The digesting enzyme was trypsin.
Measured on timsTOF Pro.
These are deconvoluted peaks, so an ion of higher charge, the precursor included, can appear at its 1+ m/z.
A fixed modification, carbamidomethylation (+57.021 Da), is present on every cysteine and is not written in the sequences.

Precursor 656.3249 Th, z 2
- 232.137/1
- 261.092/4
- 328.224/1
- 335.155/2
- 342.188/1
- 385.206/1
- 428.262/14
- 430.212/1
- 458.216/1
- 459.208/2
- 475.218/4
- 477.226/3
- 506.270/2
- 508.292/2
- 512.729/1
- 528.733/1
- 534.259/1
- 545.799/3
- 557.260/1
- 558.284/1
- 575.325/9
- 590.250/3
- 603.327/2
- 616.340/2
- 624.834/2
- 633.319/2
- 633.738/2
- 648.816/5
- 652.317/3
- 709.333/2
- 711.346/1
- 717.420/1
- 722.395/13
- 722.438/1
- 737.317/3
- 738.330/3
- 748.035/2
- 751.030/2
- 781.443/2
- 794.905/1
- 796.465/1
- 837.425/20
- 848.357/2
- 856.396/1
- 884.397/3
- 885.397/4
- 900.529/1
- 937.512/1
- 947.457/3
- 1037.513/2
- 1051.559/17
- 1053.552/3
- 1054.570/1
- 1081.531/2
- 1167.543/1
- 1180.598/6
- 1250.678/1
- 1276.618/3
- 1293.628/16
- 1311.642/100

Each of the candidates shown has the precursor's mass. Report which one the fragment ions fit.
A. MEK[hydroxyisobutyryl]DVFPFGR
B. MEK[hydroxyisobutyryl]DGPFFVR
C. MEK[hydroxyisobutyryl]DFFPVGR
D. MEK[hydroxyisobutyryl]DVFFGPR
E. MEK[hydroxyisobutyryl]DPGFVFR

Option C.

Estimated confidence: 0.90
Ions assigned:
232.14  y2
261.09  b2
428.26  y4
459.21  int EK[hydroxyisobutyryl]D
475.22  b3
575.33  y5
590.25  b4
722.40  y6
737.32  b5
837.43  y7
856.40  a6
884.40  b6
1051.56  y8
1180.60  y9
1311.64  precursor